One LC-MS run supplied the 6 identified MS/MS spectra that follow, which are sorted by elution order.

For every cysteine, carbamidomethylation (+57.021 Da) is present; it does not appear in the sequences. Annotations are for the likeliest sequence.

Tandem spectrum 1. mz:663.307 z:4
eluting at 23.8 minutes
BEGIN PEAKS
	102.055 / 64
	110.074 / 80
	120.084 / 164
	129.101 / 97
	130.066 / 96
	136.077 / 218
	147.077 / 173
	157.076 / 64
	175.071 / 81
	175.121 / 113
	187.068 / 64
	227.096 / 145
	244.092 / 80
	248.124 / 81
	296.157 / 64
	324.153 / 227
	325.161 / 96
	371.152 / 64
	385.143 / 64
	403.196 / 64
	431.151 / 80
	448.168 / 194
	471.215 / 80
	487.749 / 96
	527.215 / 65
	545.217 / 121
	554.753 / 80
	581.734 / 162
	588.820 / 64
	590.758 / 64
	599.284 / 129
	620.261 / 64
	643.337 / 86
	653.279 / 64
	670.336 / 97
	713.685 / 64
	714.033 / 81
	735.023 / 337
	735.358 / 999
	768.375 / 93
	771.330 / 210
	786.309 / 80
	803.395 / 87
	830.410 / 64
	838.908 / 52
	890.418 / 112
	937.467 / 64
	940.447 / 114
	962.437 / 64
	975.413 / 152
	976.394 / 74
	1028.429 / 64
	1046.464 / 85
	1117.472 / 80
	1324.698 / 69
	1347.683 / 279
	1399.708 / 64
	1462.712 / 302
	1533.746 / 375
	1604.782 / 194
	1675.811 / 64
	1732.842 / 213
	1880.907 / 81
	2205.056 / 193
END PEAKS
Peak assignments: 175.121 [y1 +R], 1347.683 [y12], 1462.712 [y13 +D], 1533.746 [y14 +A], 1604.782 [y15 +A], 1675.811 [y16 +A], 1732.842 [y17 +G], 940.447 [y18++ +F], 735.023 [y21+++ +PPE], 175.071 [b2 +SS], 448.168 [b5 +SGE], 545.217 [b6 +P], 975.413 [b10], 1117.472 [b12 +AA], 244.092 [b3-H2O], 527.215 [b6-H2O], 1028.429 [b11-H2O], 147.077 [a2], 324.153 [int EPP], 599.284 [int PPEFGA], 102.055 [Imm-E], 120.084 [Imm-F]
Proposed peptide: SSSGEPPEFGAAADGDADRNM[Oxidation]VLGKR
Reliability: 0.90
Calculated monoisotopic mass: 2649.2089 Da
Stretches of unproven order: S3-E5, P7-E8, G15-K25

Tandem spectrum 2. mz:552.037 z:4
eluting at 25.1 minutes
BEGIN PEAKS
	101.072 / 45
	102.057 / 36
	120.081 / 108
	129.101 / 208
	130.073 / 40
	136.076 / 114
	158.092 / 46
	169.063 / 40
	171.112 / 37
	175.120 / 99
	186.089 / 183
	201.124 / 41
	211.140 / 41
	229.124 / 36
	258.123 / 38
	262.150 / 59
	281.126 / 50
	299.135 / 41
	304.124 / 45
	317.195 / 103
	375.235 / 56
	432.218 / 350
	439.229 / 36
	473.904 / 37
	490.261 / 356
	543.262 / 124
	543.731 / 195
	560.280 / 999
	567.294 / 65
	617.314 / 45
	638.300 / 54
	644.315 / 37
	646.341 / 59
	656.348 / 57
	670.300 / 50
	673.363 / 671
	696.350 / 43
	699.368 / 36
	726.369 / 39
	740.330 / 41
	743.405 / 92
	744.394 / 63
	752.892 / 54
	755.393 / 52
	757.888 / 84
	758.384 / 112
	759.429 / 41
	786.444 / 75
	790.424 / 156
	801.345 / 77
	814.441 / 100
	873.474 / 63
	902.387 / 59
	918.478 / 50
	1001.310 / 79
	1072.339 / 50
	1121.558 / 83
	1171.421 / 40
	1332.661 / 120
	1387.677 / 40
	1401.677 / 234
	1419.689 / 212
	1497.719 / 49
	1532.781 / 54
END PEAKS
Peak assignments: 175.120 [y1 +R], 317.195 [y3 +AA], 432.218 [y4 +D], 560.280 [y5 +Q], 673.363 [y6 +L], 786.444 [y7 +L], 873.474 [y8 +S], 1121.558 [b11], 1332.661 [b13 +PN], 1419.689 [b14 +S], 473.904 [b14+++], 1532.781 [b15 +L], 158.092 [y1-NH3], 543.262 [y5-NH3], 656.348 [y6-NH3], 1401.677 [b14-H2O], 757.888 [b15-H2O++], 758.384 [b15-NH3++], 814.441 [b16-H2O++], 201.124 [int IS], 281.126 [int SPN-H2O], 299.135 [int SPN], 101.072 [Imm-Q]
Proposed peptide: KTEPISHGPSSPNSLLQDAAR
Reliability: 0.90
Calculated monoisotopic mass: 2204.1186 Da
Stretches of unproven order: K1-S11, P12-N13

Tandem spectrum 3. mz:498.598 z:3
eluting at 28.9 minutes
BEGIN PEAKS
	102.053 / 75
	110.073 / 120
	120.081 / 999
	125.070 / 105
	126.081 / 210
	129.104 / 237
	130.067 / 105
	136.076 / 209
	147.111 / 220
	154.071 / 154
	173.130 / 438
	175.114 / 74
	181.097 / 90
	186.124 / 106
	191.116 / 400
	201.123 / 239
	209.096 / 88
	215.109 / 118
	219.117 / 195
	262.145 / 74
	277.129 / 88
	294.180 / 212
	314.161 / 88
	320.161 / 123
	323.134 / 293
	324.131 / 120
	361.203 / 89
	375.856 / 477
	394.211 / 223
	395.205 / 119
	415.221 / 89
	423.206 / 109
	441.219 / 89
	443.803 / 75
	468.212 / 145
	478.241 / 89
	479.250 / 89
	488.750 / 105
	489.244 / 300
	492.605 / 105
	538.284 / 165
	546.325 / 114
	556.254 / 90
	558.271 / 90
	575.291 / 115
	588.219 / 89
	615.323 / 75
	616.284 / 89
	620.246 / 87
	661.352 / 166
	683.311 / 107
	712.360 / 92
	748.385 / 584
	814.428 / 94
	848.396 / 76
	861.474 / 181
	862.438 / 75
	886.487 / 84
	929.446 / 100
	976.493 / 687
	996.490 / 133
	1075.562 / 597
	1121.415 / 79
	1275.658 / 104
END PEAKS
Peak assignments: 147.111 [y1 +K], 361.203 [y3 +VD], 546.325 [y5 +GK], 661.352 [y6 +D], 748.385 [y7 +S], 861.474 [y8 +I], 976.493 [y9 +D], 488.750 [y9++], 1075.562 [y10 +V], 538.284 [y10++], 219.117 [b2 +AF], 320.161 [b3 +T], 191.116 [a2], 173.130 [int TV-CO], 186.124 [int GK], 201.123 [int TV], 415.221 [int TVVD], 120.081 [Imm-F]
Proposed peptide: AFTVVDISDGKVDK
Reliability: 0.99
Calculated monoisotopic mass: 1492.7773 Da
Stretches of unproven order: A1-F2, G10-K11, V12-D13

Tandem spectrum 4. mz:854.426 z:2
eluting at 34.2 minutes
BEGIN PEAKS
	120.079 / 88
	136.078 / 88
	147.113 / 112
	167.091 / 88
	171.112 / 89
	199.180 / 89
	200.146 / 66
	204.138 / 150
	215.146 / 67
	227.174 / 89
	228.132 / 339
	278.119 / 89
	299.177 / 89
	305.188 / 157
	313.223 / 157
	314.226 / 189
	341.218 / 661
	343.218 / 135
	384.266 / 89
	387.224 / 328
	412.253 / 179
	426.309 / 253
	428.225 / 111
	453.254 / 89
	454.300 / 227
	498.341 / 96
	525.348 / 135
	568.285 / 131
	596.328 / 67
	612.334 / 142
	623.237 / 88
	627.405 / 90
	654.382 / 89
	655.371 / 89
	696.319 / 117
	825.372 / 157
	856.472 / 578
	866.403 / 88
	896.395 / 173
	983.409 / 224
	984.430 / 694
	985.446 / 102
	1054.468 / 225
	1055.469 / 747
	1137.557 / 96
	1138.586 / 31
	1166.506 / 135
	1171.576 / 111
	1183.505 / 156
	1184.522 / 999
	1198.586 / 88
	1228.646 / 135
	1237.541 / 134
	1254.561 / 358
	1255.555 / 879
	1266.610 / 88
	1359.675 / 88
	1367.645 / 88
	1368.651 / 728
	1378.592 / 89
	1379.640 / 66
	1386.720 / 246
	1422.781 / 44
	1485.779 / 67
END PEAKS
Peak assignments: 147.113 [y1 +K], 204.138 [y2 +G], 305.188 [y3 +T], 696.319 [y6 +EDF], 825.372 [y7 +E], 896.395 [y8 +A], 1054.468 [y10 +AS], 1183.505 [y11 +E], 1254.561 [y12 +A], 1367.645 [y13 +L], 171.112 [b2 +LG], 228.132 [b3 +G], 341.218 [b4 +L], 454.300 [b5 +L], 525.348 [b6 +A], 654.382 [b7 +E], 1166.506 [y11-NH3], 1237.541 [y12-NH3], 313.223 [a4], 426.309 [a5], 120.079 [Imm-F]
Proposed peptide: LGGLLAEASAEEDFTGK
Reliability: 0.99
Calculated monoisotopic mass: 1706.8363 Da
Stretches of unproven order: L1-G2, A8-S9, E12-F14

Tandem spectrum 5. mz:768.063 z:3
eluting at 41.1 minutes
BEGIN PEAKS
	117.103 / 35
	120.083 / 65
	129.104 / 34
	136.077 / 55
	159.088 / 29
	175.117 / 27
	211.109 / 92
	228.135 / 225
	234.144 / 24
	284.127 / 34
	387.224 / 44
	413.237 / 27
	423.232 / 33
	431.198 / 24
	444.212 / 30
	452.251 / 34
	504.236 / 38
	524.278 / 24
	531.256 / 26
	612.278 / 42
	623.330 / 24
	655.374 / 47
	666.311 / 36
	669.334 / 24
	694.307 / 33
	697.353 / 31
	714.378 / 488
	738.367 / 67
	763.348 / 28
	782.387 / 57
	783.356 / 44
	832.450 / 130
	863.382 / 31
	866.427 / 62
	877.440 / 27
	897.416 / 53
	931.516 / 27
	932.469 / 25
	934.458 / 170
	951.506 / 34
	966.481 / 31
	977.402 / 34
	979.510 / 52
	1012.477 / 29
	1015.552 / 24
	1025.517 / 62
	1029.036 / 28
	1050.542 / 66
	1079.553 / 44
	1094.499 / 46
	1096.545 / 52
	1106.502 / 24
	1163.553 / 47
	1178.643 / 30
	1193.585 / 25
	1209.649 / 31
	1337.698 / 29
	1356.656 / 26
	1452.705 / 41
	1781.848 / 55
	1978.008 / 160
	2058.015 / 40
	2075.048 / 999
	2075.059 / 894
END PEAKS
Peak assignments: 234.144 [y2 +SK], 452.251 [y4 +FA], 612.278 [y5 +C], 782.387 [y7 +GL], 897.416 [y8 +D], 1025.517 [y9 +K], 1096.545 [y10 +A], 1209.649 [y11 +L], 1337.698 [y12 +Q], 1452.705 [y13 +D], 1781.848 [y16 +ESL], 1978.008 [y18 +PV], 2075.048 [y19 +P], 228.135 [b2 +VQ], 129.104 [y1-H2O], 932.469 [y17-NH3++], 2058.015 [y19-NH3], 1029.036 [y19-H2O++], 211.109 [b2-NH3], 832.450 [b8-H2O], 444.212 [int SLDQ], 120.083 [Imm-F]
Proposed peptide: VQPPVESLDQLAKDGLCFASK
Reliability: 0.99
Calculated monoisotopic mass: 2301.1675 Da
Stretches of unproven order: V1-Q2, P4-V5, E6-L8, G15-L16, F18-A19, S20-K21

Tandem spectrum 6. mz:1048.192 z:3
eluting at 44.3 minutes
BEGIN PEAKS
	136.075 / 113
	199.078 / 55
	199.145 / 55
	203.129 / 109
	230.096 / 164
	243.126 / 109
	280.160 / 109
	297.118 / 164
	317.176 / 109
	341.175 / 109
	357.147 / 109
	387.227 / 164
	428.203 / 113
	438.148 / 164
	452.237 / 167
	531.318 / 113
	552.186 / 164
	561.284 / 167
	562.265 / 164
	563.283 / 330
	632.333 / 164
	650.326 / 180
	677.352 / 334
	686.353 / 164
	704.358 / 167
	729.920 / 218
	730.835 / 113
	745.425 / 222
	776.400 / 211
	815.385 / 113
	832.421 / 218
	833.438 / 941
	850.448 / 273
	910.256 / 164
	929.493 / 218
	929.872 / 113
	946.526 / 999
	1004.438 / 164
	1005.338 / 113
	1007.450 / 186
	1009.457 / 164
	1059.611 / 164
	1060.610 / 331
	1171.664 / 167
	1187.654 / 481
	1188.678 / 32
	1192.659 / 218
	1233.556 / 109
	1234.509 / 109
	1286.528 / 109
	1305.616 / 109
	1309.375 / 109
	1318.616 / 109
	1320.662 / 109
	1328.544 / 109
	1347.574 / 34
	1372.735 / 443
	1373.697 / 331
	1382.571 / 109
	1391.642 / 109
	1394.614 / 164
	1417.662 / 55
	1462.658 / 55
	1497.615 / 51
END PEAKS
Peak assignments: 677.352 [y6], 776.400 [y7 +V], 833.438 [y8 +G], 946.526 [y9 +L], 1059.611 [y10 +I], 1187.654 [y11 +Q], 1372.735 [y13 +GQ], 317.176 [y3-H2O], 929.493 [y9-NH3], 704.358 [b7-H2O], 832.421 [b8-H2O], 136.075 [Imm-Y]
Proposed peptide: ASLSSLYQPDSMLTFEGQQILGVNDISTK
Reliability: 0.90
Calculated monoisotopic mass: 3141.5540 Da
Stretches of unproven order: A1-E16, G17-Q18, N24-K29

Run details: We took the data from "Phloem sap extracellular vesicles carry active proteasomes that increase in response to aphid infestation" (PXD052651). Species of origin: Cucumis melo var. momordica. The study characterises the proteome of extracellular vesicles isolated from melon phloem sap and asks how it changes in response to aphid infestation. Vesicle samples from aphid-infested and non-infested plants were analysed; each run holds two pooled samples, with two runs per condition. Phloem sap EVs purified, processed by automated SP3 on carboxylate magnetic beads, trypsin digested; nanoLC C18 60 min gradient on TripleTOF 6600plus, data-dependent acquisition. Experimental condition: material: phloem sap extracellular vesicles. The proteins had been digested by trypsin. Data acquired on TripleTOF 5600.